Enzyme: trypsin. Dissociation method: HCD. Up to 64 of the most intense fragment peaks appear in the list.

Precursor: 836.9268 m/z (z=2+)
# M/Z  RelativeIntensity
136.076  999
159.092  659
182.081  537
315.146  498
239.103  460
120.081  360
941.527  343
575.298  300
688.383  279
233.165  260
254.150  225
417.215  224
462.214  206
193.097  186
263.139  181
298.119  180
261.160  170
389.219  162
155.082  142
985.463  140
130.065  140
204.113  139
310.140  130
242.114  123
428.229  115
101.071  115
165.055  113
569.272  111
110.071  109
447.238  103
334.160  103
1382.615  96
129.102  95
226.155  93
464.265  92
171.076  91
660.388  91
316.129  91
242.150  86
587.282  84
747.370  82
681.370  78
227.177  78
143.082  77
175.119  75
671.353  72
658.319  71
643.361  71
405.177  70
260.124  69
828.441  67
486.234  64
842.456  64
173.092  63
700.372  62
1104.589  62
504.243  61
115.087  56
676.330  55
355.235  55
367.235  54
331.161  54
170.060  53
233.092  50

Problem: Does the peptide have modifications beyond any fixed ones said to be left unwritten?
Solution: No, there is none to report.

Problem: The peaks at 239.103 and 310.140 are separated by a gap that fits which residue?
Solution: Delta = 71.037; match: alanine (A) (residue mass 71.037).

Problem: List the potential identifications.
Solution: LFWQLPGVYSTAAGY (prob. 99%)

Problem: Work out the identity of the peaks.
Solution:
101.071: Imm-Q
115.087: AA-28 internal
120.081: Imm-F
136.076: Imm-Y
143.082: AA internal
155.082: PG internal
159.092: Imm-W
173.092: TA internal
182.081: y1
233.165: a2
239.103: y2
242.114: STA-18 internal
242.150: QL internal
254.150: PGV internal
260.124: STA internal
261.160: b2
263.139: VY internal
310.140: y3
315.146: WQ internal
331.161: STAA internal
367.235: LPGV internal
417.215: PGVY internal
428.229: WQL internal
447.238: b3
462.214: FWQ internal
504.243: PGVYS internal
575.298: b4
660.388: a5
671.353: b5-17
688.383: b5
842.456: b7
941.527: b8
985.463: y10
1104.589: b9

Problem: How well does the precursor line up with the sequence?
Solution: By calculation the m/z is 836.9221, which means an error of +5.6 ppm.

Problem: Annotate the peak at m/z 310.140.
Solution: The m/z 310.140 peak is y3, meaning the last 3 residues (AGY), charge 1+.

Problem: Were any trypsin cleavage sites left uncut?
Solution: No missed sites.

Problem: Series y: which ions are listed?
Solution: y1, y2, y3 and y10.